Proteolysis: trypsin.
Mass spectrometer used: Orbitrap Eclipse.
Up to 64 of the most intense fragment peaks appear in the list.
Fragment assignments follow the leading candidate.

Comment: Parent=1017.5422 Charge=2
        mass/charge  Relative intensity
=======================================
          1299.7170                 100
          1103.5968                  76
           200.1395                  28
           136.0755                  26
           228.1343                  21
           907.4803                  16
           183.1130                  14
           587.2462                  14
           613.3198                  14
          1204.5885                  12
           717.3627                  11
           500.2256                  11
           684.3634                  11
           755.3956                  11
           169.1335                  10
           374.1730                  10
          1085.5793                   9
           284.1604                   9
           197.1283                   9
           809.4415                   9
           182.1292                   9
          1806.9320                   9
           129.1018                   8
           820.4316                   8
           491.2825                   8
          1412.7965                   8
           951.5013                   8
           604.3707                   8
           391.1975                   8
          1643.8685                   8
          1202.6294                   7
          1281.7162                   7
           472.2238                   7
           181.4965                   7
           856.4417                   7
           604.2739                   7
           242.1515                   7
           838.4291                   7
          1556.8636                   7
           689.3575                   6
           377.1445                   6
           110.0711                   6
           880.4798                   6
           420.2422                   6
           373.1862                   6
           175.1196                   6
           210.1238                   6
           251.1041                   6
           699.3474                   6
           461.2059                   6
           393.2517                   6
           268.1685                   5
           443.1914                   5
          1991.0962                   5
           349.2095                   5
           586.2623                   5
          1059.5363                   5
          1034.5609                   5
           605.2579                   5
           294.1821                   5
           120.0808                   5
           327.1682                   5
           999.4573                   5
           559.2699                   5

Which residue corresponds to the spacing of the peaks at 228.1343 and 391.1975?
Measured gap 163.0632 versus residue mass 163.0633: a match to tyrosine (Y).

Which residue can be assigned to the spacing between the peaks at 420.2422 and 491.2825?
The spacing of 71.0403 matches alanine (A), whose residue mass is 71.0371.

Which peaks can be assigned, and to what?
mz,ion
349.2095,y3
420.2422,y4
491.2825,y5
604.3707,y6
820.4316,y8
907.4803,y9
1103.5968,y11
1299.7170,y13
1412.7965,y14
1556.8636,y16
1643.8685,y17
1806.9320,y18
228.1343,b2
391.1975,b3
129.1018,y1-H2O
1085.5793,y11-H2O
1281.7162,y13-H2O
210.1238,b2-H2O
373.1862,b3-H2O
374.1730,b3-NH3
461.2059,b4-NH3
604.2739,b6-H2O
605.2579,b6-NH3
717.3627,b7-H2O
200.1395,a2
169.1335,int PV-CO
197.1283,int PV
251.1041,int YS
284.1604,int PVS
294.1821,int PVP
393.2517,int PVPV
613.3198,int PVSSEL
136.0755,imm. Y

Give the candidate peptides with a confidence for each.
1) QVYSGSLPVPVSSELAATTK (confident, 99%)

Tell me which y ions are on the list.
y3, y4, y5, y6, y8, y9, y11, y13, y14, y16, y17 and y18.

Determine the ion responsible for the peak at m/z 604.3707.
m/z 604.3707 is y6: the last 6 residues (LAATTK), charge 1+.